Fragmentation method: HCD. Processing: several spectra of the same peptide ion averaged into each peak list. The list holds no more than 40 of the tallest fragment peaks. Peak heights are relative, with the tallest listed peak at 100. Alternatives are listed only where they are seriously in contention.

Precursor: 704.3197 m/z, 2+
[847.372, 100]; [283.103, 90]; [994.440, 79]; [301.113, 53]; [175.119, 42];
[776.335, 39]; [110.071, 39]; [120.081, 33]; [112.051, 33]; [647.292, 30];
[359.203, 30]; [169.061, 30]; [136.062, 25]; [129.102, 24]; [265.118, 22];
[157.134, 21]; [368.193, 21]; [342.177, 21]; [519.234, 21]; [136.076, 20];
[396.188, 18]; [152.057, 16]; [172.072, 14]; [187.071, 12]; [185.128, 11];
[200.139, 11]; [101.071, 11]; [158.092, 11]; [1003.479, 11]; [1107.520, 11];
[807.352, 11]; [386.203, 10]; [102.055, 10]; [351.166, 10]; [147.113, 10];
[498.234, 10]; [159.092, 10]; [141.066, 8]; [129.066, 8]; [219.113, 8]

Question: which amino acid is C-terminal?
It is arginine (R).

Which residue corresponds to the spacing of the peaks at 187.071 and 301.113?
Gap: 114.042 | Match: asparagine (N) | Residue mass: 114.043

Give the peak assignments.
mz,ion
175.119,y1 +R
359.203,y3 +PS
519.234,y4 +C[Carbamidomethyl]
647.292,y5 +Q
776.335,y6 +E
847.372,y7 +A
994.440,y8 +F
1107.520,y9 +L
187.071,b2 +EG
301.113,b3 +N
158.092,y1-NH3
342.177,y3-NH3
169.061,b2-H2O
283.103,b3-H2O
396.188,b4-H2O
102.055,a1
172.072,internal GN
219.113,internal FA
101.071,imm. Q
120.081,imm. F

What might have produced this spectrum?
1. EGNLFAEQC[Carbamidomethyl]PSR	99%

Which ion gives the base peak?
Ion: y7. m/z: 847.372. Corresponds to the last 7 residues (AEQCPSR), charge 1+.

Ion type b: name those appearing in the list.
b2 and b3.

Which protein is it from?
Uncharacterized HTH-type transcriptional regulator YtfH (ytfH, P0ACN2), residues 12 to 23.